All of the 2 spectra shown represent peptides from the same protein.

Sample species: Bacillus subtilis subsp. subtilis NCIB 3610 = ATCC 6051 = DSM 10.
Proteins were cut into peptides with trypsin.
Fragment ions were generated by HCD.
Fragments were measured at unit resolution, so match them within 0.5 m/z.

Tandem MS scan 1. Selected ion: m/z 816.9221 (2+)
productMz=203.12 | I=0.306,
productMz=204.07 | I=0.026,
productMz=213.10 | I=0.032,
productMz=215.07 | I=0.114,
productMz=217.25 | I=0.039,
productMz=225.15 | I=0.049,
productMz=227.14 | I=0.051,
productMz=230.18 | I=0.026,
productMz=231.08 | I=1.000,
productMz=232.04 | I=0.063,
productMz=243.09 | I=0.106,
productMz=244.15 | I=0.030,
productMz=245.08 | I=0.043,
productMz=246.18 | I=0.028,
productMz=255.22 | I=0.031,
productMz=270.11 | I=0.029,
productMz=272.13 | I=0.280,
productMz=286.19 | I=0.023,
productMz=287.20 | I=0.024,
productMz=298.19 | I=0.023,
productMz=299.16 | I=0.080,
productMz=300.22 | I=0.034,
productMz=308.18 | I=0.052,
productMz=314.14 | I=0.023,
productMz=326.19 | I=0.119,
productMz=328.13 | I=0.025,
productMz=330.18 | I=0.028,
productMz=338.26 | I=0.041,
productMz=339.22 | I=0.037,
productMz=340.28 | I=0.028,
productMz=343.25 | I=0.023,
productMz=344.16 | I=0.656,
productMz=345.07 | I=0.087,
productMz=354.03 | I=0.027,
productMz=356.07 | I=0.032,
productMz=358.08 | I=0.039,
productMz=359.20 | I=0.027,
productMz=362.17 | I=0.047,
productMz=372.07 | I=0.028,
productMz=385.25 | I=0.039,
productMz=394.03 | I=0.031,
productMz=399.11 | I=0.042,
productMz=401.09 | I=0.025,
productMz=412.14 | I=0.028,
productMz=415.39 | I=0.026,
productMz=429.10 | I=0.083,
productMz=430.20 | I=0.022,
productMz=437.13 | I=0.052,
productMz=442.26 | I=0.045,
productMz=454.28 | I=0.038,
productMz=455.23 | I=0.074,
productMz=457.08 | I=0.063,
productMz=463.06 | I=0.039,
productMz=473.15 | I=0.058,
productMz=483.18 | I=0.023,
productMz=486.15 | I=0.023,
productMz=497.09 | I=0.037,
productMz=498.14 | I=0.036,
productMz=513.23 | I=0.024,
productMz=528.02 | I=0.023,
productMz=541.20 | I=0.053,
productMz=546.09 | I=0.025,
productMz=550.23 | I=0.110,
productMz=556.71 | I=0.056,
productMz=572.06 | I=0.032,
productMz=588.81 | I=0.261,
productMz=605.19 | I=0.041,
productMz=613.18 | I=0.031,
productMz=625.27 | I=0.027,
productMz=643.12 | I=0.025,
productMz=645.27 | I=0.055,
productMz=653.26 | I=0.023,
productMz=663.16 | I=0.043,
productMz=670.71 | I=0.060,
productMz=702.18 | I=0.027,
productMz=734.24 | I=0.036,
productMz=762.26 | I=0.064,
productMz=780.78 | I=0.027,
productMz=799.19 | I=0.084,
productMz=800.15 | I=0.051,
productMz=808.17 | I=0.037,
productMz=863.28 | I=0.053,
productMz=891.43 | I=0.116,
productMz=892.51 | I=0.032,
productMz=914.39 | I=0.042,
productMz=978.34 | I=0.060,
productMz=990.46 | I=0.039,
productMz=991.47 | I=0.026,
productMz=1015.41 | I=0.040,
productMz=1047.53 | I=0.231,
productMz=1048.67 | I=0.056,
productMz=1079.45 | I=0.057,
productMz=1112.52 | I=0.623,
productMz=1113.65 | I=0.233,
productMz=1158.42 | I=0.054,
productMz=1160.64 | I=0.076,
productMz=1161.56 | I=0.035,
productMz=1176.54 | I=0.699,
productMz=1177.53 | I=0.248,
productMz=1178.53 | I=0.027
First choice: VMIIPTDEEVM[Oxidation]IAR (secure)
Annotated peaks:
| m/z | ion |
|---|---|
| 203.12 | a2 |
| 213.10 | b2-H2O |
| 231.08 | b2 |
| 326.19 | b3-H2O |
| 344.16 | b3 |
| 429.10 | a4 |
| 588.81 | y10++ |
| 605.19 | y5 |
| 734.24 | y6 |
| 978.34 | y8 |
| 1079.45 | y9 |
| 1176.54 | y10 |
| 1177.53 | y10 isotope |

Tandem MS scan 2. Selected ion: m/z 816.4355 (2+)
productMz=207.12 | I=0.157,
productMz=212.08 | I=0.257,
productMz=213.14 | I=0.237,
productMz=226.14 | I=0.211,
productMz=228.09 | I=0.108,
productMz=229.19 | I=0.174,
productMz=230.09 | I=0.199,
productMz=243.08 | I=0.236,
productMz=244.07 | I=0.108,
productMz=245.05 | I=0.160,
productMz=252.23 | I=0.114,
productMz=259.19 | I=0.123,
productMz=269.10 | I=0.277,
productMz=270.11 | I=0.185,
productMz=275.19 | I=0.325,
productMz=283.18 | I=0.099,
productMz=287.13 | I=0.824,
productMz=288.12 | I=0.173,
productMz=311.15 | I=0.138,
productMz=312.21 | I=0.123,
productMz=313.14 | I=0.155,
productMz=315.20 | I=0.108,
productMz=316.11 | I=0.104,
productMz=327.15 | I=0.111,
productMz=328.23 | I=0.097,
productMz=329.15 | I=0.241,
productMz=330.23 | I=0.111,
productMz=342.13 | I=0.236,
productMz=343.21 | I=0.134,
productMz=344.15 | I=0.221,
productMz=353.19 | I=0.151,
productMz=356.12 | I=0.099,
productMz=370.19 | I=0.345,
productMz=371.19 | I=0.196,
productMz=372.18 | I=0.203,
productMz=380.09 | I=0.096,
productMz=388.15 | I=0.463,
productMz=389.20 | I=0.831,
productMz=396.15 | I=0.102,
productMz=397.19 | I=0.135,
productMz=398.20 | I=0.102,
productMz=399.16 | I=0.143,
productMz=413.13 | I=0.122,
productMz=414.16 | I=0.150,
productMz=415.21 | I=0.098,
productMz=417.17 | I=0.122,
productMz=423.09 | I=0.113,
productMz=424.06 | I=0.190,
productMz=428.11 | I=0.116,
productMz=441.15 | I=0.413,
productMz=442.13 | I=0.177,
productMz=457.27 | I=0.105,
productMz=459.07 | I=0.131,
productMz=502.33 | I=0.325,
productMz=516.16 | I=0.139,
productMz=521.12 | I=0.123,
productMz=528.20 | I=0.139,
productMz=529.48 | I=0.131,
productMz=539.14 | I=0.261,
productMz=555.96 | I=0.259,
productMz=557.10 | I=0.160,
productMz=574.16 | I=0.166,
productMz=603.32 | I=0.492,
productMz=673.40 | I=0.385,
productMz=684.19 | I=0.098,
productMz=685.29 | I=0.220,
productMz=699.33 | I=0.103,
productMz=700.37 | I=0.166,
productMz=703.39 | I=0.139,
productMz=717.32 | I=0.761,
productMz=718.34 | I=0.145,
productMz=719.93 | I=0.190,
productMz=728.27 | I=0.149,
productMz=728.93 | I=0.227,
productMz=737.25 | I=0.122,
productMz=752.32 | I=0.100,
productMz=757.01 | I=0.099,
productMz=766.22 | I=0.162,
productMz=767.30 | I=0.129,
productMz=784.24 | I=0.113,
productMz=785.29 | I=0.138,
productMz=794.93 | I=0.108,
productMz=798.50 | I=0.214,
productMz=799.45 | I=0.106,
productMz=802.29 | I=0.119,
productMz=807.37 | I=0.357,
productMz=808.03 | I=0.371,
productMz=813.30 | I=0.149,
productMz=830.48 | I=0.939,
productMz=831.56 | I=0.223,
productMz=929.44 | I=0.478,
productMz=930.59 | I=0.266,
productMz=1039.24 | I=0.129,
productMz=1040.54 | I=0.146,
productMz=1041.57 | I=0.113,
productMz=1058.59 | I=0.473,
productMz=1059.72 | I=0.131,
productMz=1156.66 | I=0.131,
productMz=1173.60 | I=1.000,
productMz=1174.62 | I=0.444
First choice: TGQTADEVLNTLNKK (secure)
Annotated peaks:
| m/z | ion |
|---|---|
| 259.19 | a3 |
| 269.10 | b3-H2O |
| 275.19 | y2 |
| 287.13 | b3 |
| 370.19 | b4-H2O |
| 372.18 | y3-NH3 |
| 388.15 | b4 |
| 389.20 | y3 |
| 441.15 | b5-H2O |
| 459.07 | b5 |
| 502.33 | y4 |
| 574.16 | b6 |
| 603.32 | y5 |
| 673.40 | y12++ |
| 685.29 | b7-H2O |
| 700.37 | y6-NH3 |
| 717.32 | y6 |
| 718.34 | y6 isotope |
| 785.29 | b8-NH3 |
| 802.29 | b8 |
| 807.37 | parent-H2O++ |
| 830.48 | y7 |
| 831.56 | y7 isotope |
| 929.44 | y8 |
| 930.59 | y8 isotope |
| 1040.54 | y9-H2O |
| 1058.59 | y9 |
| 1059.72 | y9 isotope |
| 1173.60 | y10 |
| 1174.62 | y10 isotope |

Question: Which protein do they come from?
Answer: Acetate kinase (ackA, P37877).

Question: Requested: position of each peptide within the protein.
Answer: TGQTADEVLNTLNKK (255-269), VMIIPTDEEVMIAR (375-388).

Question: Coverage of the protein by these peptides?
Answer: Of the 395 residues in the protein, the peptides cover 29, or 7%.